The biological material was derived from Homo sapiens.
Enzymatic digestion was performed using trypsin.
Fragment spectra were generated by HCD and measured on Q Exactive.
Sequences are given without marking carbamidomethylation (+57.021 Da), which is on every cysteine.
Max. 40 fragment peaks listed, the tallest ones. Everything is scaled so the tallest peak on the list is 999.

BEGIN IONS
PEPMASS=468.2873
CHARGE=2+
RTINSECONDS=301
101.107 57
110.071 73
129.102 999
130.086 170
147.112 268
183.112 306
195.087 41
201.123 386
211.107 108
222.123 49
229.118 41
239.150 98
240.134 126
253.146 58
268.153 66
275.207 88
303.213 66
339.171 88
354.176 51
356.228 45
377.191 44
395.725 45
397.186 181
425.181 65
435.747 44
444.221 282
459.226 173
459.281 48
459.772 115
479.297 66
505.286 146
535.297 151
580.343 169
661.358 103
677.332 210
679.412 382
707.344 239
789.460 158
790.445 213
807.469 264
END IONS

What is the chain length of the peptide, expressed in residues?
It contains 8 residues.

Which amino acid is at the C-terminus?
K, that is, lysine.

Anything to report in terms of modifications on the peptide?
No modification to report.

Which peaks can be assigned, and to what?
y(1) +K = 147.112 | y(2) +K = 275.207 | y(4) +GF = 479.297 | y(5) +T = 580.343 | y(6) +V = 679.412 | y(7) +Q = 807.469 | b(3) +KQV = 356.228 | b(7) = 789.460 | y(1)-H2O = 129.102 | y(1)-NH3 = 130.086 | y(7)-NH3 = 790.445 | y(7)-NH3++ = 395.725 | b(2)-H2O = 239.150 | b(2)-NH3 = 240.134 | a(1) = 101.107 | precursor-H2O++ = 459.281 | precursor-NH3++ = 459.772

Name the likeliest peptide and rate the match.
1. KQVTGFKK | 0.99